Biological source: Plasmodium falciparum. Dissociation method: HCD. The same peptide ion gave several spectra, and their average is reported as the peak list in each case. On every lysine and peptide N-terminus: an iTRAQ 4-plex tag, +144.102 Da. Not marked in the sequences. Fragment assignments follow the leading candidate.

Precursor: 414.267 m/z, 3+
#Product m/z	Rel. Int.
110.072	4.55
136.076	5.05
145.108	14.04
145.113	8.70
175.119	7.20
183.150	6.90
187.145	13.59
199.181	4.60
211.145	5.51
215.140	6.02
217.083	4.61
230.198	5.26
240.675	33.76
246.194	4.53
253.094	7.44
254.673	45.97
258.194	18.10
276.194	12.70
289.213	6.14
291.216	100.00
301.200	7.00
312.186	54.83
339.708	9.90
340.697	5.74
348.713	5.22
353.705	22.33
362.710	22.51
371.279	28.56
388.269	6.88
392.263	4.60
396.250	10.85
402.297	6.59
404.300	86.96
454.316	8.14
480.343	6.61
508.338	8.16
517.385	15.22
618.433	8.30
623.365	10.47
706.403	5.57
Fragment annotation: 291.216: y1, 404.300: y2, 517.385: y3, 618.433: y4, 258.194: b1, 371.279: b2, 508.338: b3, 254.673: b3++, 623.365: b4, 312.186: b4++, 362.710: b5++, 706.403: b5-H2O, 353.705: b5-H2O++, 230.198: a1, 480.343: a3, 187.145: internal TI-CO, 215.140: internal TI, 217.083: internal DT, 253.094: internal HD, 110.072: immonium H, 145.108: whole tag
Candidates, best first: {"IIHDTIIK": 0.99}
Mods: only the fixed ones
Monoisotopic mass: 1239.7794 Da
Bonds covered: 7 of 7
Order taken from the database: none